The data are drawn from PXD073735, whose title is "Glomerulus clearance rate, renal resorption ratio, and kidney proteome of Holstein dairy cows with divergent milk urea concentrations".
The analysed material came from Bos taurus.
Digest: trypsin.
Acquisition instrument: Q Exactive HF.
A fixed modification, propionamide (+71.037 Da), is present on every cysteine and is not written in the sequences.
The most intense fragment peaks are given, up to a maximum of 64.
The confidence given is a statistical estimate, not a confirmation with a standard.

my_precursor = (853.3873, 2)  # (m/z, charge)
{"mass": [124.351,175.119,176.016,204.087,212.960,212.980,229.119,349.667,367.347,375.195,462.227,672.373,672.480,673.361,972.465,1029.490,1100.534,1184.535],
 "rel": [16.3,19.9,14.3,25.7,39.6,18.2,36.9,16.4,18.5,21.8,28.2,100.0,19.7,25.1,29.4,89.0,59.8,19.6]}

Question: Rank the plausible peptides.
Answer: VETEM[+15.9949]AGGNEPLSAER (99%)

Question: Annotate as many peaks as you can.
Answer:
175.119: y1
375.195: y3
462.227: y4
672.373: y6
972.465: y9
1029.490: y10
1100.534: y11
229.119: b2

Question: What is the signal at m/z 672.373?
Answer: The ion y6 gives the peak at m/z 672.373; it corresponds to the last 6 residues (PLSAER), charge 1+.

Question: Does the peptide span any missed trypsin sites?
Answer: There are none.

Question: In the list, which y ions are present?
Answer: y1, y3, y4, y6, y9, y10 and y11.